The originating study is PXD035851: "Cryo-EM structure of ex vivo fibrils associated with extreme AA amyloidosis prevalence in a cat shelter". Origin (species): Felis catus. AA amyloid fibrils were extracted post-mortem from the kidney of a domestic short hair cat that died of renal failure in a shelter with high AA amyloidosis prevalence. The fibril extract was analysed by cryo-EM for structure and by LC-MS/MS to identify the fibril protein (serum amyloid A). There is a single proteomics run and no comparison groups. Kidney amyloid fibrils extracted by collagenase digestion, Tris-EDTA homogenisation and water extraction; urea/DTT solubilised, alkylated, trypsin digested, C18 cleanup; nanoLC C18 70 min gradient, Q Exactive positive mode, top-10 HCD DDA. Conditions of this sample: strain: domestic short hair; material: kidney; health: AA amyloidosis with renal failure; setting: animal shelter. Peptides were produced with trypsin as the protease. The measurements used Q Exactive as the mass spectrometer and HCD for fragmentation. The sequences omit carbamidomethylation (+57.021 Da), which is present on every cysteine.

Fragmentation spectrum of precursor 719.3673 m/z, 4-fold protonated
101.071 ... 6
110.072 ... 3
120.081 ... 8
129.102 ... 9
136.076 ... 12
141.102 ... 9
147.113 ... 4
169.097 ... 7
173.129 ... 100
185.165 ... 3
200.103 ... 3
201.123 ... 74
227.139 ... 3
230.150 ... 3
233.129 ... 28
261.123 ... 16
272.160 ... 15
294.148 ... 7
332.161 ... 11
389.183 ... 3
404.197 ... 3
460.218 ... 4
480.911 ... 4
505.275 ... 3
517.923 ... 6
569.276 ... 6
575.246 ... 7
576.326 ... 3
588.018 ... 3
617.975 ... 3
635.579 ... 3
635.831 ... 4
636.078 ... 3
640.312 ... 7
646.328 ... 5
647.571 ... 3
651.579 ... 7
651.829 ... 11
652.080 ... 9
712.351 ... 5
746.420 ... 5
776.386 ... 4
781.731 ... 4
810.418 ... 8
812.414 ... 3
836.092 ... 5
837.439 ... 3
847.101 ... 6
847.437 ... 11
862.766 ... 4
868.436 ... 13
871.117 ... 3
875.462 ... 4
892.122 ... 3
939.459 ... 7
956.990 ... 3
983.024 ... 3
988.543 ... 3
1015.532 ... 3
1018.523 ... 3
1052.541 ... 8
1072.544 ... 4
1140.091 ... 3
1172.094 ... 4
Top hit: SLAPYAQDVQEKLNHQLEGLAFQM(+15.99)K [very strong]
Mods: oxidation on M24
Chemical formula: C127H200N34O40S
Calculated mass: 2873.4382 Da
Cleavages seen: 12 of 24
Species: Felis catus
Measured neutral mass: 2873.440 Da
Ion assignments:
  101.071 Q immonium
  110.072 H immonium
  120.081 F immonium
  129.102 y1-H2O+
  136.076 Y immonium
  141.102 internal AP-CO
  147.113 y1+
  169.097 internal AP
  173.129 a2+
  200.103 internal AQ
  201.123 b2+
  230.150 y2-CH4SO+
  233.129 internal PY-CO
  261.123 internal PY
  272.160 b3+
  294.148 y2+
  332.161 internal APY
  404.197 y3-H2O+
  460.218 internal PYAQ
  505.275 y4-CH4SO+
  569.276 y4+
  575.246 internal PYAQD
  640.312 y5+
  651.579 y22++++
  651.829 y22++++ iso1
  652.080 y22++++ iso2
  746.420 y7-CH4SO+
  781.731 y20+++
  810.418 y7+
  836.092 y21+++
  868.436 y22+++
  875.462 y8-CH4SO+
  892.122 y23+++
  939.459 y8+
  956.990 y16-NH3++
  988.543 y9-CH4SO+
  1052.541 y9+
  1072.544 y18++
  1140.091 y20-CH4SO++
  1172.094 y20++